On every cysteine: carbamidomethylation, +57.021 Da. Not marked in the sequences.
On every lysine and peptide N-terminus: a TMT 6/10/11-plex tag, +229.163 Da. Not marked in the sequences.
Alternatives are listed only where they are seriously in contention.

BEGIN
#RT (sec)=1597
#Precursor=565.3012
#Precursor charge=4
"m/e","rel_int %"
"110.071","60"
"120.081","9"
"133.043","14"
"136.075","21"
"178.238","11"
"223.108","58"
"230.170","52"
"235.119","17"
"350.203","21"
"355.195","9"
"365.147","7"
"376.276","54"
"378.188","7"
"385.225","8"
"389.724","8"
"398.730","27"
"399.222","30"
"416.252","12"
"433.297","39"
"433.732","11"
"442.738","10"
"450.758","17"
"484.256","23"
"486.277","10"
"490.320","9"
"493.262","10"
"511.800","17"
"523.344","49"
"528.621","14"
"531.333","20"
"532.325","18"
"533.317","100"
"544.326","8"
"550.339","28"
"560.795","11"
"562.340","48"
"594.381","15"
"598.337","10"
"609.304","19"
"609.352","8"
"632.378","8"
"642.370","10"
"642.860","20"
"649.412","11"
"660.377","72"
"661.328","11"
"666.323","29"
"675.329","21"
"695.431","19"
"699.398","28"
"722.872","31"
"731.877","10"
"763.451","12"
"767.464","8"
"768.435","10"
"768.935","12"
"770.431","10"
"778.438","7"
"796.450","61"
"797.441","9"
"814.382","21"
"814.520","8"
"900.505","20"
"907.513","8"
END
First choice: SLTEHSTYSNIPHEGK (confidence 0.99)
Mods: only the fixed ones
Monoisotopic mass: 2257.1745 Da
Precursor error: +0.5 ppm
Share of listed intensity explained: 57%
Backbone bonds with an ion: 11 of 15
Organism: Felis catus
Observed mass: 2257.176 Da
Order not shown by the fragments: S1-T3, Y8-N10
Ions assigned: 660.38 b(4); 796.45 y(5); 110.07 H immonium; 376.28 y(1); 230.17 whole tag; 562.34 y(3); 433.30 y(2); 722.87 b(11)-H2O^2+; 399.22 b(5)^2+; 666.32 b(10)-H2O^2+; 699.40 y(4); 398.73 y(5)^2+; 484.26 b(7)-H2O^2+; 350.20 y(4)^2+; 675.33 b(10)^2+; 136.08 Y immonium; 531.33 b(3); 609.30 b(14)^3+; 235.12 int PH; 560.80 prec-H2O^4+; 433.73 b(6)-H2O^2+; 442.74 b(6)^2+; 493.26 b(7)^2+; 642.37 b(4)-H2O; 731.88 b(11)^2+; 797.44 b(5); 544.33 y(3)-H2O; 389.72 y(5)-H2O^2+; 632.38 a(4); 778.44 y(5)-H2O; 365.15 int YSN

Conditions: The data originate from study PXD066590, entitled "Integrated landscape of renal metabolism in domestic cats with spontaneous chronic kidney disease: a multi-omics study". The specimen is from Felis catus. The proteins underwent trypsin digestion. Analysis was carried out on Orbitrap Fusion Lumos.